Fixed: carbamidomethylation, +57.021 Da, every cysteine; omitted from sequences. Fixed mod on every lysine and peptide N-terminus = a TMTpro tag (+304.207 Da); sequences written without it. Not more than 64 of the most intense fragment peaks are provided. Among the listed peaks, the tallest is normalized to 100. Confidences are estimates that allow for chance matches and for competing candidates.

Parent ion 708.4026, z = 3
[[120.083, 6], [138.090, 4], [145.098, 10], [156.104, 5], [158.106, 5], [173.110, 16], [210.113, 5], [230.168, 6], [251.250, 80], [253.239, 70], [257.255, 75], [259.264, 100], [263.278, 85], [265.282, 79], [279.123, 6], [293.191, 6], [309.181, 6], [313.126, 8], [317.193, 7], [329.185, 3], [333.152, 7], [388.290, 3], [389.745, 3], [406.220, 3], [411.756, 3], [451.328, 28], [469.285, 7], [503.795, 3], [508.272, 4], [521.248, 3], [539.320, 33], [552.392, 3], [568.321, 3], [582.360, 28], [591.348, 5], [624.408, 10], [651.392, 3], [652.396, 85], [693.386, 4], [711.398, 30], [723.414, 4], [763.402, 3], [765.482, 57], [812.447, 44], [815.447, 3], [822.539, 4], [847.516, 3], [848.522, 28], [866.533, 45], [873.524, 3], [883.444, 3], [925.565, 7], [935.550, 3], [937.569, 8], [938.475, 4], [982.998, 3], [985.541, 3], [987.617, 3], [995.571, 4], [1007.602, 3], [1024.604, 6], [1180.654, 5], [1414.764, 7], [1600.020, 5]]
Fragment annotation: 451.33 [y1], 582.36 [y2], 711.40 [y3], 812.45 [y4], 539.32 [b2], 652.40 [b3], 765.48 [b4], 866.53 [b5], 937.57 [b6], 1024.60 [b7], 693.39 [y3-H2O], 848.52 [b5-H2O], 1180.65 [b9-H2O], 624.41 [a3], 120.08 [immonium F]
Likeliest peptide: FSLLTASSSITEMK
Chance of being right: 99%
Mods: only the fixed ones
Theoretical neutral mass: 2122.1841 Da
Matched intensity: 38%
Backbone bonds with an ion: 10 of 13
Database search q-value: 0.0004
Observed mass: 2122.186 Da
Order not fixed by the main ion series: F1-S2, S8-I10

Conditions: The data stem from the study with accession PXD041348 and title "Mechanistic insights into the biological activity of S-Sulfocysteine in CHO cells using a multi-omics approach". The sample originates from Cricetulus griseus. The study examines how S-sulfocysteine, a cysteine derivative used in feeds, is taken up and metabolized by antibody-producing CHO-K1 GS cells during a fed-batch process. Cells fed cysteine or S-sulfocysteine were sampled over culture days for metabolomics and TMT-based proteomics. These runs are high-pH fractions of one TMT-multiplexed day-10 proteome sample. Recorded for this sample: run type: fraction series; strain: CHO-K1 GS; material: cells; extract: tryptic peptides, high pH reversed-phase fraction; fraction: fraction 4. For digestion, trypsin was used. Source instrument: timsTOF Pro.